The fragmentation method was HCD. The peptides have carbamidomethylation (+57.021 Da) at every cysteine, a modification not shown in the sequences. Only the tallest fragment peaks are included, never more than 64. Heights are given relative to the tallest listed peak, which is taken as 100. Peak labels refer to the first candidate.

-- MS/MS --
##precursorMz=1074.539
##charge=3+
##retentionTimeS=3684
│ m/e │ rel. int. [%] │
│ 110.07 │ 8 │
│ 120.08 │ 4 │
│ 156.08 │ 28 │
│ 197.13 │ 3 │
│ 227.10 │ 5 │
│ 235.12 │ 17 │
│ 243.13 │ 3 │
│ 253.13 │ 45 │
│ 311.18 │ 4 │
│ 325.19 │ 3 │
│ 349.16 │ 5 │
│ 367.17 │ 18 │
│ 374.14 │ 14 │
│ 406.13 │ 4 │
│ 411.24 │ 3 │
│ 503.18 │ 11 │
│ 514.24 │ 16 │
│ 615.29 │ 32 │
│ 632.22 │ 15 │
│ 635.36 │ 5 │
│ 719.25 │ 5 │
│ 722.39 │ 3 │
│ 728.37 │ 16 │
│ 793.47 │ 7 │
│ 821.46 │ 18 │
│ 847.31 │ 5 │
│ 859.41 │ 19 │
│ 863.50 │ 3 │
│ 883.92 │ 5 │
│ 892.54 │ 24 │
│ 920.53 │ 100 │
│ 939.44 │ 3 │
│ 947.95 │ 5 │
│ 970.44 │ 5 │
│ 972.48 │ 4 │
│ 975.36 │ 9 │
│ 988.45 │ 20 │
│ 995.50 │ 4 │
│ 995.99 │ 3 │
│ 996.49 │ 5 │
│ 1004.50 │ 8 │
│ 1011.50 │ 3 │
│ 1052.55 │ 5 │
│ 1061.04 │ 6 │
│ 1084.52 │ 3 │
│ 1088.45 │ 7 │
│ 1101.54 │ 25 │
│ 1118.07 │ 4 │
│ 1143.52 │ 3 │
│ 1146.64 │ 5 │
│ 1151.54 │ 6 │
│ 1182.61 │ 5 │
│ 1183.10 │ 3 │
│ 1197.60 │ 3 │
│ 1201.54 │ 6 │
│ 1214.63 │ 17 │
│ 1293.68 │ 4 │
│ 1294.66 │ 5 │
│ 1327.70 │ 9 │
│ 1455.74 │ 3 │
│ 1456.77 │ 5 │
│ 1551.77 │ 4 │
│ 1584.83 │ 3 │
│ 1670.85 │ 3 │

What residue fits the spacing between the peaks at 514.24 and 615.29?
For a gap of 101.05, the match is threonine (T), with residue mass 101.05.

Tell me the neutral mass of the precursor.
3220.595 Da, i.e. (m/z − 1.00728) × 3.

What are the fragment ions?
* 920.53 = b9
* 253.13 = y2
* 615.29 = y5
* 156.08 = y1
* 1101.54 = y9
* 892.54 = a9
* 988.45 = y8
* 859.41 = y7
* 367.17 = y3
* 821.46 = b8
* 1214.63 = y10
* 235.12 = y2-H2O
* 514.24 = y4
* 728.37 = y6
* 632.22 = int. PEM[Oxidation]EE
* 374.14 = int. PEM[Oxidation]
* 503.18 = int. PEM[Oxidation]E
* 1327.70 = y11
* 1004.50 = b19^2
* 110.07 = Imm-H
* 1061.04 = b20^2
* 1151.54 = y20^2
* 947.95 = b18^2
* 227.10 = int. PE
* 349.16 = y3-H2O
* 635.36 = b6
* 1146.64 = b11
* 996.49 = b19-NH3^2 isotope
* 883.92 = b17^2
* 970.44 = y8-H2O
* 311.18 = b3
* 1293.68 = b12
* 406.13 = int. EM[Oxidation]E
* 120.08 = Imm-F
* 197.13 = int. PV
* 411.24 = b8^2
* 722.39 = b7
* 995.99 = b19-NH3^2
* 325.19 = int. PVQ
* 939.44 = b18-NH3^2
* 1084.52 = y9-NH3
* 243.13 = int. LE
* 1670.85 = y15
* 1197.60 = y10-NH3

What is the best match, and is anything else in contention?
{"GPRPVQSVVPEM[Oxidation]EESGAQLLLEMLTFNPH": "99%"}

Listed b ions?
b3, b6, b7, b8, b9, b11, b12, b17, b18, b19 and b20.

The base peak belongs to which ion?
m/z 920.53 is b9: the first 9 residues (GPRPVQSVV), charge 1+.

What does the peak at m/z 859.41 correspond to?
The peak at m/z 859.41 comes from y7, that is, the last 7 residues (MLTFNPH), charge 1+.

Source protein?
Cyclin-dependent kinase 4 (CDK4, P11802), residues 253 to 281.